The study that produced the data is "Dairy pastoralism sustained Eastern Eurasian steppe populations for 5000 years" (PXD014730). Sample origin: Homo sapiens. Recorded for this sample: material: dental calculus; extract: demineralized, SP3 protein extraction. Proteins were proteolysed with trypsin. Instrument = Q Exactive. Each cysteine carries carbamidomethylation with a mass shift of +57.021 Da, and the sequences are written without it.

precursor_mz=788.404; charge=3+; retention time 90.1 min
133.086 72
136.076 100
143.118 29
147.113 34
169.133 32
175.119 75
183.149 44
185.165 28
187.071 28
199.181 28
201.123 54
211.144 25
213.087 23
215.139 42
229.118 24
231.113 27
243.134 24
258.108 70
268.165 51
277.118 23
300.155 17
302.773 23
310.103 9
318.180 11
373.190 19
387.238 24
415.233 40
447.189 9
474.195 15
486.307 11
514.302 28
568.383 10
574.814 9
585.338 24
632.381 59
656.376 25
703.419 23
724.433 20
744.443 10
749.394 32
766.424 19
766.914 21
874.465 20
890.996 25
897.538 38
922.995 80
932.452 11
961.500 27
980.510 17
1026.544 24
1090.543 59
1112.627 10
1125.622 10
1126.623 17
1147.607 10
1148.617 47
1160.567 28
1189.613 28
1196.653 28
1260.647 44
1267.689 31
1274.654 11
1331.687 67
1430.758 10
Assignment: EFLELESIELQNSLVVDEEK [low, 50%]; IPYPGM[Oxidation]TNPEVIQNLERGYR [very low, 5%]
Precursor neutral mass: 2362.190 Da
Fragment ions (first sequence): 147.113: y1+; 277.118: b2+; 749.394: y13-H2O++; 922.995: y16++; 961.500: b8+; 1090.543: b9+; 1160.567: y10+; 1331.687: b11+